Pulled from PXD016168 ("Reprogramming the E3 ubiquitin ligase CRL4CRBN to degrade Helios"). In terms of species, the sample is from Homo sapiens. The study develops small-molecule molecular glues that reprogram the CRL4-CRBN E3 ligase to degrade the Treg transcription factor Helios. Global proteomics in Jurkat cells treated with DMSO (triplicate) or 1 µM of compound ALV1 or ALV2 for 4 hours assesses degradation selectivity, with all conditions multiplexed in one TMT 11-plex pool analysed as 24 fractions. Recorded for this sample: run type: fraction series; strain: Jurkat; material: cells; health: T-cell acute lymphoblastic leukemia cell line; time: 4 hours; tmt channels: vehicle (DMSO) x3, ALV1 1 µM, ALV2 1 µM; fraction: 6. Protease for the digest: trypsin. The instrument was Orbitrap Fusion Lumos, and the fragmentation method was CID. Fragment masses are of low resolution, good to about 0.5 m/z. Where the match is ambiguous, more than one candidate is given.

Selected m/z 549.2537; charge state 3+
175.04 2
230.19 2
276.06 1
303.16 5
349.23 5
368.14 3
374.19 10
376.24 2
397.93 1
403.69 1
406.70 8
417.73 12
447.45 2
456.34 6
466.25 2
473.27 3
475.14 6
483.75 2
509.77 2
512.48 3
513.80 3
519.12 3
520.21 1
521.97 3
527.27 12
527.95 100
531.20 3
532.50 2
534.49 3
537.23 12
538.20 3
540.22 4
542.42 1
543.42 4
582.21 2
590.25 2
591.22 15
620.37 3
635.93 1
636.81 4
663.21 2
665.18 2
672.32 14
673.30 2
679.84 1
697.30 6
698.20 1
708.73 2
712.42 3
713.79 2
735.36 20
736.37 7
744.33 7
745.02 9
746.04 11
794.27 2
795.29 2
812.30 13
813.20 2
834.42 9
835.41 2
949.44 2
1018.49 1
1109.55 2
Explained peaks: {"303.16": "y(2)", "349.23": "y(5)++", "374.19": "y(3)", "406.70": "y(6)++", "417.73": "b(5)++", "473.27": "b(2)", "475.14": "b(6)++", "513.80": "y(8)++", "537.23": "y(4)", "538.20": "y(4) M+1", "620.37": "b(3)", "636.81": "b(8)++", "672.32": "b(9)++", "697.30": "y(5)", "698.20": "y(5) M+1", "735.36": "b(4)", "794.27": "y(6)-H2O", "812.30": "y(6)", "813.20": "y(6) M+1", "834.42": "b(5)", "835.41": "b(5) M+1", "949.44": "b(6)"}
Ranked matches: {"[TMT6plex]-QDFDVDC[Carbamidomethyl]YAQR": "almost certain, 99%"}
PTMs: a TMT 6/10/11-plex tag on the N-terminus and carbamidomethylation on C7
Elemental formula: C67[13C]4H105N18[15N]O24S
Monoisotopic mass: 1644.7405 Da
Matched intensity: 38%
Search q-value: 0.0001
Organism: Homo sapiens